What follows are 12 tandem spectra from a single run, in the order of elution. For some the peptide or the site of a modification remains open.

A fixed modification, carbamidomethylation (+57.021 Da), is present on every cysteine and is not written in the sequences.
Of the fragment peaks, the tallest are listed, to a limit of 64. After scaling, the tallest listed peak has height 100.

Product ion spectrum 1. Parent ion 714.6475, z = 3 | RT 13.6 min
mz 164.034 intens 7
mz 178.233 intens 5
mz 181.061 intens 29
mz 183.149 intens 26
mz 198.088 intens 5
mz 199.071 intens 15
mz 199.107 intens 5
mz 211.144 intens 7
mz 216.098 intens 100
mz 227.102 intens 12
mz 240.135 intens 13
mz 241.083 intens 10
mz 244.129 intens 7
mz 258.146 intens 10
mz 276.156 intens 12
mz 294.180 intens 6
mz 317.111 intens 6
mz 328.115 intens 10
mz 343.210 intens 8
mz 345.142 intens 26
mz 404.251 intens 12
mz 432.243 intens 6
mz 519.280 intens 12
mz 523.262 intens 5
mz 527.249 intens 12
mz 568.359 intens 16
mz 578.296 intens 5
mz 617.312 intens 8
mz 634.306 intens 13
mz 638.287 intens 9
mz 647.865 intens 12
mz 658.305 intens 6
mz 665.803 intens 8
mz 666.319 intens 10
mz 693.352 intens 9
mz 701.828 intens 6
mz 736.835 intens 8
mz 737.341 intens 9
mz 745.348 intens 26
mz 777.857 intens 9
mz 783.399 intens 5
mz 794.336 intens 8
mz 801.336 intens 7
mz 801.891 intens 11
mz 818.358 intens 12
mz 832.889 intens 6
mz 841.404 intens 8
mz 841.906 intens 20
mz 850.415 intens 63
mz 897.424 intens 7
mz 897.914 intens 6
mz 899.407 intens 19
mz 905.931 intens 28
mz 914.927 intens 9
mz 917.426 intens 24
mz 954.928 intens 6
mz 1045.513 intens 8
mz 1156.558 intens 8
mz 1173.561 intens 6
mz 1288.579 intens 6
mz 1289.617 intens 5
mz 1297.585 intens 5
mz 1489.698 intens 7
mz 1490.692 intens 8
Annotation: 183.149 internal PI-CO | 198.088 b2-H2O | 199.071 b2-NH3 | 199.107 internal EP-CO | 211.144 internal PI | 216.098 b2 | 227.102 internal EP | 244.129 internal DK | 258.146 y2-H2O | 276.156 y2 | 317.111 internal SND | 328.115 b3-NH3 | 345.142 b3 | 404.251 y3 | 519.280 y4 | 523.262 y9-H3PO4^2+ | 527.249 internal PISND | 634.306 y5 | 701.828 y12-H3PO4^2+ | 745.348 y13-H3PO4^2+ | 794.336 y13^2+ | 801.891 y14-H3PO4^2+ | 818.358 y7-H3PO4 | 850.415 y15-H3PO4^2+ | 899.407 y15^2+ | 914.927 y16-H3PO4^2+ | 917.426 y8-H3PO4 | 954.928 y16-H2O^2+ | 1045.513 y9-H3PO4 | 1489.698 y13-H3PO4 | 1490.692 y13-H3PO4 iso1
Suggested sequence: SQEPISNDQKVS[Phospho]DDDKEK
ID confidence: confident, 99%
Calculated monoisotopic mass: 2140.9162 Da | Matched intensity: 62% | Organism: Mus musculus

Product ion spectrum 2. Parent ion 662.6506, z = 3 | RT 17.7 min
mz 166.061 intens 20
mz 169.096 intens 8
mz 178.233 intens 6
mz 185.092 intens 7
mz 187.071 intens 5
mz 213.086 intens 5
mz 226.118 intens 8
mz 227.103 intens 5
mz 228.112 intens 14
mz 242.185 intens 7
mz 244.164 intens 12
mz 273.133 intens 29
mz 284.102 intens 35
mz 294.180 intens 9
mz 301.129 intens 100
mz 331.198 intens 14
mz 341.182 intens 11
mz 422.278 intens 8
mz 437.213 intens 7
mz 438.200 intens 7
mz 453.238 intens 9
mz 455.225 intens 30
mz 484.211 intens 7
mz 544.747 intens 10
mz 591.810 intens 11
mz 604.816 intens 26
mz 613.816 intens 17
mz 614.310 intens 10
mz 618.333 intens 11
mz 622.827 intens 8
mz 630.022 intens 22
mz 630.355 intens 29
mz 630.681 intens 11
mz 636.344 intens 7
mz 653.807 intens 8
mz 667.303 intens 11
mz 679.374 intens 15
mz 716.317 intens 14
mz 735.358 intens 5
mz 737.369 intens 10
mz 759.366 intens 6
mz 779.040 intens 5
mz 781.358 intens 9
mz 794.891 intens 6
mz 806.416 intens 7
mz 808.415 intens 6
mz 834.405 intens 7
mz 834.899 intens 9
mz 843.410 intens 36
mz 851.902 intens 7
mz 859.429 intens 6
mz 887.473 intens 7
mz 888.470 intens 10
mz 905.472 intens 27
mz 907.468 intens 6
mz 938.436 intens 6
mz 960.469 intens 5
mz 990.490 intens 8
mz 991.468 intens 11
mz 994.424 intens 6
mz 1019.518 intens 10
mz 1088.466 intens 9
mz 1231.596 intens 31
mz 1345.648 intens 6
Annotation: 185.092 internal PD-CO | 187.071 internal AD | 213.086 internal PD | 227.103 internal PE | 273.133 a2 | 294.180 y2 | 301.129 b2 | 341.182 internal PDK | 422.278 y3 | 453.238 y8^2+ | 455.225 internal PDKN | 484.211 b8^2+ | 667.303 internal PDKNPD | 679.374 y6 | 716.317 b13-H2O^2+ | 737.369 y13^2+ | 794.891 y14^2+ | 808.415 y7 | 834.405 b7-H2O | 834.899 y15-NH3^2+ | 843.410 y15^2+ | 887.473 y8-H2O | 905.472 y8 | 1019.518 y9 | 1231.596 y11 | 1345.648 y12
Suggested sequence: YHPDKNPDNPEAADKFK
ID confidence: confident, 99%
Calculated monoisotopic mass: 1984.9279 Da | Matched intensity: 50% | Organism: Mus musculus

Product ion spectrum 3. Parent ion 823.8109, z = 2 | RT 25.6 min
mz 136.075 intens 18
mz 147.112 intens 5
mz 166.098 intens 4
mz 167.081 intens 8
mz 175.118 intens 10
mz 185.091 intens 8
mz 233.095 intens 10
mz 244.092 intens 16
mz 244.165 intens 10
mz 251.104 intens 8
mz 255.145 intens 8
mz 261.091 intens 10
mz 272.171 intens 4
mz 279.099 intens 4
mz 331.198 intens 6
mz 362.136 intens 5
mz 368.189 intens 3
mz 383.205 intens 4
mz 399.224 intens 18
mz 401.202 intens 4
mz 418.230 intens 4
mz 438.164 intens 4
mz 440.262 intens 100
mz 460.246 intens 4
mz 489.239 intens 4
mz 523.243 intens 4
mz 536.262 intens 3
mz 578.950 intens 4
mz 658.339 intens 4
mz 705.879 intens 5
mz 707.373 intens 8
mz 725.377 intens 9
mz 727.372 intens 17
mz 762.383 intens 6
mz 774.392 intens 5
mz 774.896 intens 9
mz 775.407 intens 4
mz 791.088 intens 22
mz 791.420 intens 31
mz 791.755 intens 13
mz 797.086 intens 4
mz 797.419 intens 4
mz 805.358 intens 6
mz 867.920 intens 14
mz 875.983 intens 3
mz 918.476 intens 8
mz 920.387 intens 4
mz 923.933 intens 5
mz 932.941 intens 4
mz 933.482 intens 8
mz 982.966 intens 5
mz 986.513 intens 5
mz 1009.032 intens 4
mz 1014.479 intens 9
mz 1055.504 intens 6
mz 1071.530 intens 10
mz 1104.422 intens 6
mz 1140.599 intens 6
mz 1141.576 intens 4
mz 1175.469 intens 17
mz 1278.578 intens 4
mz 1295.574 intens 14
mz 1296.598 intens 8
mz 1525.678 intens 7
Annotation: 147.112 y1 | 233.095 a2 | 244.165 y2 | 261.091 b2 | 331.198 y3 | 401.202 y4-NH3 | 418.230 y4 | 805.358 y7 | 920.387 y8 | 1175.469 y11-H3PO4
Suggested sequence: EMLAS[Phospho]DDEEESSPK
ID confidence: fairly confident, 90%
Calculated monoisotopic mass: 1645.6066 Da | Matched intensity: 13% | Organism: Mus musculus

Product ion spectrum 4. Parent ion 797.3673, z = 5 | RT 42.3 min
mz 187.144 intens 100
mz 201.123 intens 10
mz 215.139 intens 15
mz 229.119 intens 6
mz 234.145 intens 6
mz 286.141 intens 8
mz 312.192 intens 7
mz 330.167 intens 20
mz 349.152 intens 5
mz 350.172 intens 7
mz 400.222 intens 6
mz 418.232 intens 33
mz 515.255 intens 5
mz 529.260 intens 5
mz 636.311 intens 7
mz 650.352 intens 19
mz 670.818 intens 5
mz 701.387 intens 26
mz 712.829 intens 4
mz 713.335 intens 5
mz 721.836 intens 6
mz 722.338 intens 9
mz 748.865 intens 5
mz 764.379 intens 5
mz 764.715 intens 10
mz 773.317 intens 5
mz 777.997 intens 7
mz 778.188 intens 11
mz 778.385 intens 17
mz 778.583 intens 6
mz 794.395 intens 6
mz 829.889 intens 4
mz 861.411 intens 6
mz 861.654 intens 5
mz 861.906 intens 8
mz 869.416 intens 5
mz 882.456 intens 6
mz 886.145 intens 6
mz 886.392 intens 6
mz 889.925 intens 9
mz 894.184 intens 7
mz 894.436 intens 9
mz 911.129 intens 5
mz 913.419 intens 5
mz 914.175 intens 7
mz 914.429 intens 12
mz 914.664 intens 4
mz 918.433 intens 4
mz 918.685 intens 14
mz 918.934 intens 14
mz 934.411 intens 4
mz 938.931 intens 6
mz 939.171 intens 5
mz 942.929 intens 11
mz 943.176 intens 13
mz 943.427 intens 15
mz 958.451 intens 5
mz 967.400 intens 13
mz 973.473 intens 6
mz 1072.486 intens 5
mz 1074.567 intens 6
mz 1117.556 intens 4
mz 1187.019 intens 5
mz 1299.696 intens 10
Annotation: 187.144 a2 | 201.123 internal ID-CO | 215.139 b2 | 229.119 internal ID | 234.145 y2 | 286.141 internal DLG | 330.167 b3 | 400.222 y4-H2O | 418.232 y4 | 650.352 y13^2+ | 701.387 y7 | 894.436 y17-H2O^2+ | 938.931 y18^2+ | 1074.567 y11 | 1299.696 y13
Suggested sequence: TIDLGAAAHYTGDKAS[Phospho]PDQNASTHT[Phospho]PQSSAKPSVPSSK
ID confidence: doubtful, 10%
Alternatives: TIDLGAAAHYTGDKAS[Phospho]PDQNAS[Phospho]THTPQSSAKPSVPSSK [doubtful, 10%]; TIDLGAAAHYTGDKAS[Phospho]PDQNAST[Phospho]HTPQSSAKPSVPSSK [doubtful, 5%]; TIDLGAAAHY[Phospho]TGDKAS[Phospho]PDQNASTHTPQSSAKPSVPSSK [doubtful, 5%]
These differ only in where the modification sits.

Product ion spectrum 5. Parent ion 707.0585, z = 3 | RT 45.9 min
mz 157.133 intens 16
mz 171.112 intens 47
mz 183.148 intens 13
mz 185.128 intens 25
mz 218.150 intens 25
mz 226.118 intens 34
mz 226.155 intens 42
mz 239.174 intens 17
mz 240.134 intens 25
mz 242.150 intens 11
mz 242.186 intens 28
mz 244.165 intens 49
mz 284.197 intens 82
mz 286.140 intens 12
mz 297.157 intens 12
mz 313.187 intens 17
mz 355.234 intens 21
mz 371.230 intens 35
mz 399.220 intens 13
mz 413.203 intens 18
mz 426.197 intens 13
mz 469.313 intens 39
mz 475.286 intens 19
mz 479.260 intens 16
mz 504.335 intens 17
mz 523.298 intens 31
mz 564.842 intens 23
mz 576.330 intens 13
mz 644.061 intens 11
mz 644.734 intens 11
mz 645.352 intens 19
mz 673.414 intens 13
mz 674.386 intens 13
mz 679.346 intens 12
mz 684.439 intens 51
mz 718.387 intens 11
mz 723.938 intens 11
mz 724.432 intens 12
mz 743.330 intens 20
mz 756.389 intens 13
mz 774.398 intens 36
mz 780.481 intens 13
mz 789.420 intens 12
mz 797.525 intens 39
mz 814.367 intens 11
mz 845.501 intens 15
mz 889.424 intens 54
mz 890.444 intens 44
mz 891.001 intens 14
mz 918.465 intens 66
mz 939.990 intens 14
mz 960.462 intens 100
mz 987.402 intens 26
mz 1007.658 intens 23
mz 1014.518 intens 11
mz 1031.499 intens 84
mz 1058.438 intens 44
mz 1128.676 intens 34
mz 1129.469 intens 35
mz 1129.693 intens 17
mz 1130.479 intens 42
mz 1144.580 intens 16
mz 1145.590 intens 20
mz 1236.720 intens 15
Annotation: 226.155 y2-H2O | 242.186 b2 | 244.165 y2 | 313.187 internal SKP | 355.234 y3-NH3 | 371.230 b3 | 469.313 y4 | 504.335 y9^2+ | 684.439 y6 | 797.525 y7 | 1007.658 y9 | 1014.518 b9-H3PO4 | 1236.720 y11-H3PO4
Suggested sequence: IKELTSICS[Phospho]PIISKPKPK
ID confidence: fairly confident, 85%
Calculated monoisotopic mass: 2118.1524 Da | Matched intensity: 23% | Organism: Mus musculus

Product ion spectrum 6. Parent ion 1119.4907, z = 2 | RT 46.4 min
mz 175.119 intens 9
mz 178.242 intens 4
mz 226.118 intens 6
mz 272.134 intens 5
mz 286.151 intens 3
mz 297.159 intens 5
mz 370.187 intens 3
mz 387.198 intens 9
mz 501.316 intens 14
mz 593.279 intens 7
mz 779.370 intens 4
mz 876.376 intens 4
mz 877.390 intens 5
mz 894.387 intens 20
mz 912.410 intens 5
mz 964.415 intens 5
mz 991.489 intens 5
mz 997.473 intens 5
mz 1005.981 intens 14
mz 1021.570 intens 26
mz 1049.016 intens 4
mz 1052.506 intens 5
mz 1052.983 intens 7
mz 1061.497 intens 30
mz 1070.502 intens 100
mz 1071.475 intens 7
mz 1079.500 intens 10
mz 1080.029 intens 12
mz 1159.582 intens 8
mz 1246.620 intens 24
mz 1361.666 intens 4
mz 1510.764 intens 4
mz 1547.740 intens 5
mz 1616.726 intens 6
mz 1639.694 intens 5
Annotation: 175.119 y1 | 286.151 y2-NH3 | 387.198 b3 | 501.316 y4 | 593.279 b5-H3PO4 | 779.370 b6-H3PO4 | 877.390 y15-H3PO4^2+ | 894.387 b7-H3PO4 | 991.489 y8 | 1005.981 y17-H3PO4^2+ | 1070.502 prec-H3PO4^2+ | 1159.582 y10 | 1246.620 y11 | 1361.666 y12 | 1547.740 y13 | 1616.726 y14-H3PO4 | 1639.694 b14-H3PO4
Suggested sequence: ETRHS[Phospho]WDSPAFNNDVVQR
ID confidence: fairly confident, 95%
Calculated monoisotopic mass: 2236.9651 Da | Matched intensity: 62% | Organism: Mus musculus

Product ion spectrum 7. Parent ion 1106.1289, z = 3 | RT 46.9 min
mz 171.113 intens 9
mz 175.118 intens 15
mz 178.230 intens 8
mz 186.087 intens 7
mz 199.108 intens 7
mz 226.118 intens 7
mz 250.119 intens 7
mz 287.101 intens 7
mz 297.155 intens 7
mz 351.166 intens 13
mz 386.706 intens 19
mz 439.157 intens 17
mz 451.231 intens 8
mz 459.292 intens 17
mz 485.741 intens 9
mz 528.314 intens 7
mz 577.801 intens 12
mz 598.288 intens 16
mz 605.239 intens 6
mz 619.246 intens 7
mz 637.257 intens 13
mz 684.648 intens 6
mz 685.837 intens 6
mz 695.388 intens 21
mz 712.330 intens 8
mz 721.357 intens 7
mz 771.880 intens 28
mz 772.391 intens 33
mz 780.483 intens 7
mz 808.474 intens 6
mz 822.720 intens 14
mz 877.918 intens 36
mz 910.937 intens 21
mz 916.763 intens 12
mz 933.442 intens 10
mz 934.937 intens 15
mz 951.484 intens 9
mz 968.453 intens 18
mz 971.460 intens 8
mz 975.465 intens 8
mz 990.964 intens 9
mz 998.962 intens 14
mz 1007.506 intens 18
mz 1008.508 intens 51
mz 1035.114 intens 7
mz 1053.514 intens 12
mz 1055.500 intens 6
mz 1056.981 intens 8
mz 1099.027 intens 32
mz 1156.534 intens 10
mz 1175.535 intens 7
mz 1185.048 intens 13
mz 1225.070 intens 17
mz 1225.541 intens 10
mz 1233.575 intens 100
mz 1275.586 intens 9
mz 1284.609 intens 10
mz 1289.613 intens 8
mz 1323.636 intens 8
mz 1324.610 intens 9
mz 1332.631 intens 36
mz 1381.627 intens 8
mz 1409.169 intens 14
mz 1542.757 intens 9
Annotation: 171.113 internal PT-CO | 175.118 y1 | 199.108 internal PT | 287.101 b4 | 386.706 y6^2+ | 451.231 y7^2+ | 485.741 y8-H3PO4^2+ | 577.801 y10-H3PO4^2+ | 598.288 internal PGDSLQ | 685.837 y12-H3PO4^2+ | 721.357 y13-H3PO4^2+ | 771.880 y14-H3PO4^2+ | 772.391 y6 | 877.918 y16-H3PO4^2+ | 934.937 y17-H3PO4^2+ | 998.962 y18-H3PO4^2+ | 1055.500 y19-H3PO4^2+ | 1099.027 y20-H3PO4^2+ | 1156.534 y21-H3PO4^2+ | 1185.048 y22-H3PO4^2+ | 1225.541 y22-NH3^2+ | 1233.575 y23-H3PO4^2+ | 1332.631 y25-H3PO4^2+ | 1381.627 y11 | 1542.757 y14-H3PO4
Suggested sequence: GDGGST[Phospho]PTPGDSLQNPDTASEALS[Phospho]EPESQRR
ID confidence: tentative, 40%
Alternatives: GDGGST[Phospho]PTPGDSLQNPDTAS[Phospho]EALSEPESQRR [doubtful, 20%]; GDGGS[Phospho]TPTPGDSLQNPDTASEALS[Phospho]EPESQRR [doubtful, 20%]; GDGGS[Phospho]TPTPGDSLQNPDTAS[Phospho]EALSEPESQRR [doubtful, 10%]
These differ only in where the modification sits.
Organism: Mus musculus

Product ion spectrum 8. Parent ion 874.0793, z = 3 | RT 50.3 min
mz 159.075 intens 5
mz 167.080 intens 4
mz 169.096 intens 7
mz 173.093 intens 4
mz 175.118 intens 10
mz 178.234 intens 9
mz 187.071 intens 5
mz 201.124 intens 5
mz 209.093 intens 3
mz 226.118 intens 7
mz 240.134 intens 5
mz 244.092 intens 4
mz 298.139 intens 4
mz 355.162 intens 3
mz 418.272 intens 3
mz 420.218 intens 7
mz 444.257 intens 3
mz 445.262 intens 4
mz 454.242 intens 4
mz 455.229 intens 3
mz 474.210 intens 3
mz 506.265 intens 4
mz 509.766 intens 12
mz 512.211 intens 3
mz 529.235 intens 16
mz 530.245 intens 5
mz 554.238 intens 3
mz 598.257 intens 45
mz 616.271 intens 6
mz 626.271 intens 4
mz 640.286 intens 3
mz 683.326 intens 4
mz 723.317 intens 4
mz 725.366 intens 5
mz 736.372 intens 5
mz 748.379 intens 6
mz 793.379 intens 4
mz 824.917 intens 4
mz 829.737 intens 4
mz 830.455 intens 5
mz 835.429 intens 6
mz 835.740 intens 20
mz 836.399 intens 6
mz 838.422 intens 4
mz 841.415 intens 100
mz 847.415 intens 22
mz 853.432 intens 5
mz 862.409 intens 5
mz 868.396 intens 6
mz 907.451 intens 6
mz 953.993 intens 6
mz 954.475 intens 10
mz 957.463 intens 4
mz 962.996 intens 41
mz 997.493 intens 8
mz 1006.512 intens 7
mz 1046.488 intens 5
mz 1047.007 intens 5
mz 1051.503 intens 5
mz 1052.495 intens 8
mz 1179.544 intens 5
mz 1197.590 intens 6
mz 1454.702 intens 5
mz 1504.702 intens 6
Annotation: 159.075 internal TG | 175.118 y1 | 187.071 internal DA | 226.118 internal PGA | 244.092 internal QD | 420.218 y4 | 454.242 internal PPMK | 509.766 y9^2+ | 512.211 b4-NH3 | 529.235 b4 | 598.257 b5-H3PO4 | 736.372 y14^2+ | 841.415 prec-H3PO4^3+ | 868.396 prec-NH3^3+ | 953.993 y18-H2O^2+ | 954.475 y18-NH3^2+ | 962.996 y18^2+ | 997.493 y19-H3PO4^2+ | 1046.488 y19^2+ | 1051.503 b9-H3PO4 | 1454.702 y14-NH3 | 1504.702 b14-H3PO4
Suggested sequence: REQDS[Phospho]PPMKPGALDAIREETGSR
ID confidence: fairly confident, 90%
Calculated monoisotopic mass: 2619.2112 Da | Matched intensity: 58% | Organism: Mus musculus

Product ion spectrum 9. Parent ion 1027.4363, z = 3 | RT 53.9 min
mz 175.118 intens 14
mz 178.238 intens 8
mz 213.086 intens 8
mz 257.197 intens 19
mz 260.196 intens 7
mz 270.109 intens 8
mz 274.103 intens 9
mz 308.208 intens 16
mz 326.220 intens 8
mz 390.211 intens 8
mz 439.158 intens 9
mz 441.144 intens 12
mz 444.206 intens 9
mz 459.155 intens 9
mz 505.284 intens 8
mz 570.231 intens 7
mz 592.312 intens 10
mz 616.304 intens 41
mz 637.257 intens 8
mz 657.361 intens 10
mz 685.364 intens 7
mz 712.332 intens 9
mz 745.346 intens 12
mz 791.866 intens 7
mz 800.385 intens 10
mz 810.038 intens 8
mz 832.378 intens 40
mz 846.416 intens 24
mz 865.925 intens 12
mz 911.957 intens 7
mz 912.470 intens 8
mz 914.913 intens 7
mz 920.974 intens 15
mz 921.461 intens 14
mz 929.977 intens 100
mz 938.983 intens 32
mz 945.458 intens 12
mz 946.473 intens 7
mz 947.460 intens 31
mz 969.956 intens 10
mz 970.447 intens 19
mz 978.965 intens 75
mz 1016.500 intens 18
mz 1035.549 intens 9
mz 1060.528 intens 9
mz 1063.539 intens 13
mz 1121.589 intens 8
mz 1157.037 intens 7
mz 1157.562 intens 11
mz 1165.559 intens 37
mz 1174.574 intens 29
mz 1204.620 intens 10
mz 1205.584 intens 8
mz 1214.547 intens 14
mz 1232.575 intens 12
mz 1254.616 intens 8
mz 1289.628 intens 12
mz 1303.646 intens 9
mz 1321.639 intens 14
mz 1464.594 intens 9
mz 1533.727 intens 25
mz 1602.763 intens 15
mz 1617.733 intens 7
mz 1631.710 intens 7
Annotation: 175.118 y1 | 390.211 y3 | 616.304 y5 | 745.346 y6 | 832.378 y7 | 945.458 y8 | 1016.500 y9 | 1232.575 y11
Suggested sequence: GDGGST[Phospho]PTPGDSLQNPDTASEALSEPESQR
ID confidence: doubtful, 35%
Alternatives: GDGGSTPT[Phospho]PGDSLQNPDTASEALSEPESQR [doubtful, 20%]; GDGGS[Phospho]TPTPGDSLQNPDTASEALSEPESQR [doubtful, 15%]; GDGGSTPTPGDSLQNPDT[Phospho]ASEALSEPESQR [doubtful, 5%]
These differ only in where the modification sits.

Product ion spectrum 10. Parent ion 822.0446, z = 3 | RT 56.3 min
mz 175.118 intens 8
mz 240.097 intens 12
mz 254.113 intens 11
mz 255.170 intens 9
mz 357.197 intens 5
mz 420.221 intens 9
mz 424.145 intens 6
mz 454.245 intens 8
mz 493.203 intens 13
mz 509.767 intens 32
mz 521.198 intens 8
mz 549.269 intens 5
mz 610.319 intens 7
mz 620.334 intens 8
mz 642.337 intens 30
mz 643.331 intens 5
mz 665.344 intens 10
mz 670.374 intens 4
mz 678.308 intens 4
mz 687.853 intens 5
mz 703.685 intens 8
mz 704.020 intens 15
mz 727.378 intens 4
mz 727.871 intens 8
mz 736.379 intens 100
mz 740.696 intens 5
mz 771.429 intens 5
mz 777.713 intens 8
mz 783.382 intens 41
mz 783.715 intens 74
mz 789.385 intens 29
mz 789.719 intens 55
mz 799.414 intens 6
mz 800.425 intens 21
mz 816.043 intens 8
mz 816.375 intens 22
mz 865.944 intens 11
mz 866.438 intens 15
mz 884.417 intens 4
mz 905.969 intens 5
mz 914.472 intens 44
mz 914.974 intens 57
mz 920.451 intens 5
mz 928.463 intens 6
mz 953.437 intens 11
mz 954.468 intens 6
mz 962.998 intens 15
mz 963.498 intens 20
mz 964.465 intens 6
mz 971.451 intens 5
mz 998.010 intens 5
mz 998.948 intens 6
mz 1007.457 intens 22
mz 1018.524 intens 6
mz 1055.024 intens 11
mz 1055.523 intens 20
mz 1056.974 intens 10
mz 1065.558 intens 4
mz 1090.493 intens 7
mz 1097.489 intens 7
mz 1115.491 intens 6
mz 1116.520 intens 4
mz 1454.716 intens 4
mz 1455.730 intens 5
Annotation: 175.118 y1 | 240.097 b2-H2O | 357.197 internal PMK | 420.221 y4 | 454.245 internal PPMK | 509.767 y9^2+ | 549.269 y5 | 678.308 y6 | 687.853 y13^2+ | 727.378 y14-H2O^2+ | 727.871 y14-NH3^2+ | 736.379 y14^2+ | 789.385 prec-H3PO4^3+ | 789.719 prec-H3PO4^3+ iso1 | 800.425 y15^2+ | 816.043 prec-H2O^3+ | 816.375 prec-NH3^3+ | 865.944 y16^2+ | 866.438 y16^2+ iso1 | 905.969 y17-NH3^2+ | 914.472 y17^2+ | 914.974 y17^2+ iso1 | 962.998 y18^2+ | 963.498 y18^2+ iso1 | 1018.524 y9 | 1055.024 y20-H3PO4^2+ | 1055.523 y20-H3PO4^2+ iso1 | 1116.520 y10-NH3 | 1454.716 y14-NH3 | 1455.730 y14-NH3 iso1
Suggested sequence: EQDS[Phospho]PPMKPGALDAIREETGSR
ID confidence: confident, 99%
Calculated monoisotopic mass: 2463.1101 Da | Matched intensity: 59% | Organism: Mus musculus

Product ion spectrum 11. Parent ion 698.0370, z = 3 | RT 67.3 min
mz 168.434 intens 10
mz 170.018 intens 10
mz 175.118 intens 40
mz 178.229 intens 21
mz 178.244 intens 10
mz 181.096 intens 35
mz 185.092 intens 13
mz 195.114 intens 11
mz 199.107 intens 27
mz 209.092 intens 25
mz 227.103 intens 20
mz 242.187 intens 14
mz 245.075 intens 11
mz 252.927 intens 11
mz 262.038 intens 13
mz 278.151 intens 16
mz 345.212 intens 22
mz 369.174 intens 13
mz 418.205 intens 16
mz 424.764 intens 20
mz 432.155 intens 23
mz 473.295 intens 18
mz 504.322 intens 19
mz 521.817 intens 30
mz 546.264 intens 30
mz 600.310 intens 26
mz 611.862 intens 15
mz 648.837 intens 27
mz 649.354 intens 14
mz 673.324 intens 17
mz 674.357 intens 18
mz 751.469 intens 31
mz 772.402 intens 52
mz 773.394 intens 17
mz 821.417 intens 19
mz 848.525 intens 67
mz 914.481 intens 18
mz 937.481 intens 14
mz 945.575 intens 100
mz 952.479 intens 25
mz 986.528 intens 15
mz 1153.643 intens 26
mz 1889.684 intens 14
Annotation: 181.096 internal PT-H2O | 195.114 internal PP | 199.107 internal PT | 242.187 b2 | 345.212 y3 | 424.764 y8^2+ | 432.155 internal NDMA | 473.295 y9^2+ | 521.817 y10^2+ | 611.862 y12-H3PO4^2+ | 673.324 b6 | 751.469 y7 | 772.402 b7 | 848.525 y8 | 945.575 y9 | 952.479 b9-H3PO4
Suggested sequence: LKNDMAVPT[Phospho]PPPPPVLPTK
ID confidence: fairly confident, 90%
Calculated monoisotopic mass: 2091.0840 Da | Matched intensity: 51% | Organism: Mus musculus

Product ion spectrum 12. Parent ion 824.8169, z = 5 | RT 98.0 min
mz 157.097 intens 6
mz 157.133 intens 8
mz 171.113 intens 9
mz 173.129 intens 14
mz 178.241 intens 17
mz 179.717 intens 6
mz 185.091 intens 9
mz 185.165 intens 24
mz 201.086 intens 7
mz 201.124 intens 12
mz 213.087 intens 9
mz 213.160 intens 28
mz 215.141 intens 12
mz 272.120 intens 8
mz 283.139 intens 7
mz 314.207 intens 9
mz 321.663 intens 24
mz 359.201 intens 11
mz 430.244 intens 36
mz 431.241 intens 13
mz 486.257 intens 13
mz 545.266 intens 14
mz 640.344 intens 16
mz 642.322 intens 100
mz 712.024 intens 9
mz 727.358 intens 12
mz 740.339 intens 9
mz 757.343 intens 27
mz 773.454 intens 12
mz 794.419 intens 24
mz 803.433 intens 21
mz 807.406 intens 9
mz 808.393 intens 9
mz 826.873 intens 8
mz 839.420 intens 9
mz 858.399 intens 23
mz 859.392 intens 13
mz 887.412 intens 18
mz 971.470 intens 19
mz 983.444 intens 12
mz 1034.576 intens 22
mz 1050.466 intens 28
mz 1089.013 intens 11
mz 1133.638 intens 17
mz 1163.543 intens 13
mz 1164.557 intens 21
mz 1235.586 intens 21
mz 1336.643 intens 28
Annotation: 185.165 a2 | 213.160 b2 | 314.207 b3 | 321.663 y6^2+ | 359.201 y3 | 430.244 y4 | 545.266 y5 | 642.322 y6 | 740.339 internal PGKLYT[Phospho] | 757.343 y7 | 858.399 y8 | 971.470 y9
Suggested sequence: VLTPTQVMNRPSSISWDGLDPGKLYT[Phospho]LVLTDPDAPSR
ID confidence: doubtful, 20%
Alternatives: VLTPTQVMNRPSSIS[Phospho]WDGLDPGKLYTLVLTDPDAPSR [doubtful, 15%]; VLTPTQVMNRPSS[Phospho]ISWDGLDPGKLYTLVLTDPDAPSR [doubtful, 15%]; VLTPTQVMNRPS[Phospho]SISWDGLDPGKLYTLVLTDPDAPSR [doubtful, 15%]
These differ only in where the modification sits.

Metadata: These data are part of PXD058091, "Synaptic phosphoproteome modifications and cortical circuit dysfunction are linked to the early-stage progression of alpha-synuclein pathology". The sample is from Mus musculus. Proteolysis was carried out with trypsin. Instrument: Orbitrap Fusion Lumos (fragmentation by HCD).